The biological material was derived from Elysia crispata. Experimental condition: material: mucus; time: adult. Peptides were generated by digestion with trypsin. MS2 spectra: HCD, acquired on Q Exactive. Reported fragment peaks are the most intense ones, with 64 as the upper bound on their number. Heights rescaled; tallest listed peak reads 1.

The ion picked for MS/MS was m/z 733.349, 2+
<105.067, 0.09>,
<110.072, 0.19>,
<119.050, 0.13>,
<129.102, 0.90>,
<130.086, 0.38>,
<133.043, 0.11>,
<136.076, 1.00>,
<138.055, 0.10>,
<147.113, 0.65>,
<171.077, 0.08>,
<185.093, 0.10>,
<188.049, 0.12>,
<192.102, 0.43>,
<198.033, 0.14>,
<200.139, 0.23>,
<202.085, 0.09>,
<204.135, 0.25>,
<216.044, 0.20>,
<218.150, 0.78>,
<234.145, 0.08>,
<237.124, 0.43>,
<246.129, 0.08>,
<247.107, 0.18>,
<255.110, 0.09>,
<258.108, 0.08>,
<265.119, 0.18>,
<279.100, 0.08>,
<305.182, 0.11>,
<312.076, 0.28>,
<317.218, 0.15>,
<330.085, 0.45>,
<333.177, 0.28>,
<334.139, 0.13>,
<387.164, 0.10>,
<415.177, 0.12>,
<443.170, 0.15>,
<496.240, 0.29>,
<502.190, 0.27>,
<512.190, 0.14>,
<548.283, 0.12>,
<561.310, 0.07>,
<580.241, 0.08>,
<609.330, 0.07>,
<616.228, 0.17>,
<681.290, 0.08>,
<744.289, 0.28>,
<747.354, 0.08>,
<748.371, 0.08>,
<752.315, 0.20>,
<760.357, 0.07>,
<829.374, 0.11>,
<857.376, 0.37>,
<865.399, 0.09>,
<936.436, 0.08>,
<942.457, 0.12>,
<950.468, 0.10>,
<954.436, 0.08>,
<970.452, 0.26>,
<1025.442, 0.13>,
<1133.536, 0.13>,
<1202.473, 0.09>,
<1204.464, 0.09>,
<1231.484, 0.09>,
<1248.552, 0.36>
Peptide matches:
1) DRDN[+0.9840]NQLIYDAK	0.95
Modified residues: deamidation on N4; Elemental formula: C61H96N18O24; Calculated mass: 1464.6845 Da; Share of listed intensity explained: 51%; From protein: TNFR-Cys domain-containing protein (RRG08_028150, A0AAE0YQM0); Protein positions: 218-229; Taxon: Elysia crispata; Neutral mass: 1464.683 Da; Order not fixed by the main ion series: D1-D3
Peak assignments: Y immonium at 136.08, y1-H2O at 129.10, y2 at 218.15, y1 at 147.11, y1-NH3 at 130.09, b7 at 857.38, b10 at 1248.55, y4 at 496.24, y3 at 333.18, b6 at 744.29, b4 at 502.19, b8 at 970.45, y2-H2O at 200.14, b5 at 616.23, b9 at 1133.54, b3 at 387.16, b2-NH3 at 255.11, int YD at 279.10, y5 at 609.33